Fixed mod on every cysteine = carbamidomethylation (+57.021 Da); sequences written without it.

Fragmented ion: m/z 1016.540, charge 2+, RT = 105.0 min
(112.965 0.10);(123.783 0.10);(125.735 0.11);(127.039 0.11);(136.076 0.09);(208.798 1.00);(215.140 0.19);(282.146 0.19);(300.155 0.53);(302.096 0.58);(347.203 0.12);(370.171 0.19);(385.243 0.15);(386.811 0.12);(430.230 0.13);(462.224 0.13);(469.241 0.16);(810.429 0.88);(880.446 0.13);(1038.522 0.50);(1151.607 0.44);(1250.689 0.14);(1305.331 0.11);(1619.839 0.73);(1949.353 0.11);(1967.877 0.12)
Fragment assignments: 215.140 -> a2+; 282.146 -> b3-H2O+; 300.155 -> b3+; 347.203 -> y3+; 370.171 -> internal PGSQ; 462.224 -> y4+; 469.241 -> internal PGSQV; 810.429 -> y16++; 880.446 -> y8+; 1038.522 -> y10+; 1151.607 -> y11+; 1250.689 -> y12+; 1619.839 -> y16+
Best match: EIGLPGSQVLGTGTFLDTAR
Probability: 0.90
PTMs: none
Chemical formula: C89H146N24O30
Share of listed intensity explained: 61%
Bond coverage: 8 of 19
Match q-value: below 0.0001
Protein match: L-lactate dehydrogenase (BSQ49_00225, A0A3S6QR08)
Protein positions: 135-154
Organism: Liquorilactobacillus hordei
Precursor neutral mass: 2031.065 Da
Order not fixed by the main ion series: E1-G3, P5-Q8, G11-T12, G13-L16, T18-R20

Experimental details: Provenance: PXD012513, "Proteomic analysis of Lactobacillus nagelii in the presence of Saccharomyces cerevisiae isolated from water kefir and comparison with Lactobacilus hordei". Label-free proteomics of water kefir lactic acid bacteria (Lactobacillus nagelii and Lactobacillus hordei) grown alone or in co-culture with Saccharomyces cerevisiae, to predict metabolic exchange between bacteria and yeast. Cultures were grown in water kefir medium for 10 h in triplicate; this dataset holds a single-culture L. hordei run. Conditions of this sample: organism: Liquorilactobacillus hordei; strain: TMW 1.1822; material: whole culture cells; treatment: none (single culture); time: 10 hour; medium: water kefir medium. The digesting enzyme was trypsin. Acquired on Q Exactive HF with HCD.